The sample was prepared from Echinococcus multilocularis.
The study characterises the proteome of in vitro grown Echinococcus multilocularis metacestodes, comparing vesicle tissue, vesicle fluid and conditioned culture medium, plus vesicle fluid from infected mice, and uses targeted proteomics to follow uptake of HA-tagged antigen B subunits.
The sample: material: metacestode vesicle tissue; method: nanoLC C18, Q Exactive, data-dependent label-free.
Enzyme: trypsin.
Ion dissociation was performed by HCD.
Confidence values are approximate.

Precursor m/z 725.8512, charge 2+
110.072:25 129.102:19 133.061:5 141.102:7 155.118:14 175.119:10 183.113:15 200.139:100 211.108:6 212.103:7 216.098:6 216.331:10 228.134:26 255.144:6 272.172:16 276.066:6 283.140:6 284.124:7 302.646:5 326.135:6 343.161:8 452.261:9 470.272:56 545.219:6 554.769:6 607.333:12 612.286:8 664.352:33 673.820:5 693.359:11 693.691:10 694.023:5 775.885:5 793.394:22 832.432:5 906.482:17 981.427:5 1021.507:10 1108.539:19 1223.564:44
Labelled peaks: y1 175.12; y2 272.17; y4 470.27; y5 607.33; y6 664.35; y7 793.39; y8 906.48; y9 1021.51; y10 1108.54; y10(2+) 554.77; y11 1223.56; y11(2+) 612.29; b2 228.13; b3 343.16; b5 545.22; b9 981.43; y2-NH3 255.14; y4-H2O 452.26; b2-NH3 211.11; b3-NH3 326.14; a2 200.14; H immonium 110.07
Rank 1: NIDSDLEGHPTPR (confidence 0.99)
Precursor error: +2.1 ppm | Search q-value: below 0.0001 | Measured neutral mass: 1449.688 Da | Residues the ladder does not order: N1-I2, P10-T11